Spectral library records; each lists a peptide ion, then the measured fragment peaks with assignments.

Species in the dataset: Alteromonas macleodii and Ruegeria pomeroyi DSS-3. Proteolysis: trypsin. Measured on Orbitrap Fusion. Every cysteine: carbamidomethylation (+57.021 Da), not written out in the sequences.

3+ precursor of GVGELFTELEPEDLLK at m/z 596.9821
• 157.097 , 227 "b2"
• 157.133 , 38
• 158.092 , 39
• 159.076 , 134 "int(GE-CO)"
• 159.091 , 53
• 173.091 , 32
• 175.119 , 160
• 183.112 , 32
• 185.128 , 95
• 186.088 , 30
• 187.071 , 246 "int(GE)"
• 197.128 , 57
• 199.107 , 31 "int(EP-CO)"
• 199.181 , 59
• 201.087 , 56
• 201.123 , 101 "int(DL-CO)"
• 203.101 , 42 "int(TE-CO)"
• 214.117 , 53 "b3"
• 215.139 , 171 "int(EL-CO)"
• 217.136 , 48
• 225.123 , 40 "int(EL-H2O)"
• 227.102 , 107 "int(EP)"
• 229.119 , 55 "int(DL)"
• 231.096 , 118 "int(TE)"
• 233.164 , 60
• 243.134 , 161 "int(EL)"
• 244.093 , 33
• 245.076 , 47 "int(ED)"
• 249.122 , 34 "int(FT)"
• 256.164 , 31
• 260.197 , 93 "y2"
• 272.167 , 33
• 300.155 , 192 "int(GEL)"
• 315.167 , 33
• 326.173 , 31
• 342.129 , 398 "int(PED)"
• 343.127 , 38
• 357.706 , 392 "y6(2+)"
• 373.281 , 133 "y3"
• 427.217 , 143
• 447.224 , 40 "int(GELF)"
• 453.161 , 97
• 455.215 , 313 "int(PEDL)"
• 456.225 , 49
• 473.234 , 37
• 488.308 , 150 "y4"
• 540.300 , 103
• 545.255 , 51
• 566.243 , 41
• 568.294 , 108 "int(PEDLL)"
• 573.369 , 35
• 599.342 , 36 "y5-H2O"
• 617.348 , 100 "y5"
• 686.349 , 39 "b7-H2O"
• 697.347 , 35
• 714.404 , 999 "y6"
• 716.398 , 51
• 733.392 , 51
• 815.393 , 137 "b8-H2O"
• 825.435 , 155 "y7-H2O"
• 843.445 , 164 "y7"
• 956.522 , 113 "y8"
• 1086.567 , 41
• 1186.625 , 49 "y10"
How sure: 99%

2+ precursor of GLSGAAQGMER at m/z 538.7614
• 152.057 , 35
• 155.081 , 28
• 158.092 , 50 "y1-NH3"
• 162.087 , 24
• 169.134 , 35
• 171.076 , 92
• 171.113 , 444 "b2"
• 175.119 , 340 "y1"
• 183.112 , 30 "int(LS-H2O)"
• 185.128 , 36
• 186.087 , 33 "int(QG)"
• 197.128 , 47
• 198.087 , 77 "int(SGA-H2O)"
• 200.103 , 99 "int(AQ)"
• 201.123 , 38 "int(LS)"
• 213.123 , 58
• 216.098 , 327 "int(SGA)"
• 226.118 , 29
• 240.134 , 63 "b3-H2O"
• 255.109 , 38
• 257.124 , 43 "int(AQG)"
• 258.144 , 109 "b3"
• 259.141 , 37
• 269.124 , 85
• 269.160 , 34
• 273.119 , 81
• 284.161 , 72
• 287.135 , 159 "y2-NH3"
• 297.156 , 72 "b4-H2O"
• 301.639 , 30 "y5-H2O(2+)"
• 304.161 , 119 "y2"
• 310.643 , 30 "y5(2+)"
• 315.164 , 27 "b4"
• 323.171 , 28
• 326.146 , 49
• 337.649 , 37 "y6-NH3(2+)"
• 340.198 , 68
• 341.183 , 36
• 344.156 , 38
• 346.164 , 26 "y6(2+)"
• 355.196 , 29
• 358.208 , 90 "a5"
• 368.194 , 69 "b5-H2O"
• 386.204 , 50 "b5"
• 415.194 , 30
• 429.245 , 26
• 435.202 , 71 "y3"
• 439.230 , 38 "b6-H2O"
• 444.702 , 30 "y9-H2O(2+)"
• 475.197 , 53 "y4-NH3"
• 492.223 , 701 "y4"
• 602.271 , 70 "y5-H2O"
• 603.256 , 182 "y5-NH3"
• 620.281 , 516 "y5"
• 656.277 , 56
• 674.294 , 43 "y6-NH3"
• 691.318 , 863 "y6"
• 762.355 , 313 "y7"
• 802.351 , 25 "y8-NH3"
• 819.377 , 608 "y8"
• 888.396 , 72 "y9-H2O"
• 889.387 , 59 "y9-NH3"
• 906.409 , 999 "y9"
• 916.394 , 35
How sure: 99%